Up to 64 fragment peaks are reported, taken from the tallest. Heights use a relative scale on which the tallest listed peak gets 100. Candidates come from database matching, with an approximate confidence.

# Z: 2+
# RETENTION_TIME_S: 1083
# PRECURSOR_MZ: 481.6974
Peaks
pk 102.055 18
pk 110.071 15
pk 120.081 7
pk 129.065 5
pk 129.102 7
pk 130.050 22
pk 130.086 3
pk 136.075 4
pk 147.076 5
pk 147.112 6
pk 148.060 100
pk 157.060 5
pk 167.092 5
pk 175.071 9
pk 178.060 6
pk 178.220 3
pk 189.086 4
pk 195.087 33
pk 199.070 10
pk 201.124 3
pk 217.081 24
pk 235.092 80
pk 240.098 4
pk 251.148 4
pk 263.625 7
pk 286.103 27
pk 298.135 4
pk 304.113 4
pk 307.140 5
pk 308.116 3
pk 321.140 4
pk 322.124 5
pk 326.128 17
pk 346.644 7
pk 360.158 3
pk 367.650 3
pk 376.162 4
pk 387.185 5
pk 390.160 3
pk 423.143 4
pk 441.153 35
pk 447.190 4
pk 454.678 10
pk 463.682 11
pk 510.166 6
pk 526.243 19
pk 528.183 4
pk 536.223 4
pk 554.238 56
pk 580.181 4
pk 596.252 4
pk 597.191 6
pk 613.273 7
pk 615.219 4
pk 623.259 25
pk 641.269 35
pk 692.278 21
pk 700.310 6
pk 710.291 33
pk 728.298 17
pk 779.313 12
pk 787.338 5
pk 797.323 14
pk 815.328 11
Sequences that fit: {"GHMDLSSSE": "99%"}
Molecular formula: C37H59N11O17S
Calculated mass: 961.3811 Da
Error: -0.9 ppm
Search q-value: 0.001
Precursor neutral mass: 961.380 Da
Peptide ends: one end was not made by the enzyme
Residues whose order the peaks leave open: G1-H2
Peak identities: 148.060 [y1], 235.092 [y2], 554.238 [b5], 641.269 [b6], 441.153 [b4], 195.087 [b2], 710.291 [b7-H2O], 623.259 [b6-H2O], 217.081 [y2-H2O], 130.050 [y1-H2O], 526.243 [a5], 102.055 [E immonium], 326.128 [b3], 728.298 [b7], 110.071 [H immonium], 797.323 [b8-H2O], 815.328 [b8], 175.071 [int. SS], 613.273 [a6], 700.310 [a7], 322.124 [y3], 147.076 [int. SS-CO], 787.338 [a8], 157.060 [int. SS-H2O], 167.092 [a2], 321.140 [b6^2], 304.113 [y3-H2O], 423.143 [b4-H2O], 447.190 [int. MDLS], 298.135 [a3], 536.223 [b5-H2O], 308.116 [b3-H2O], 360.158 [int. MDL], 201.124 [int. LS]

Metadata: MS2 spectra: HCD, acquired on Orbitrap Fusion ETD. Material: synthetic peptides.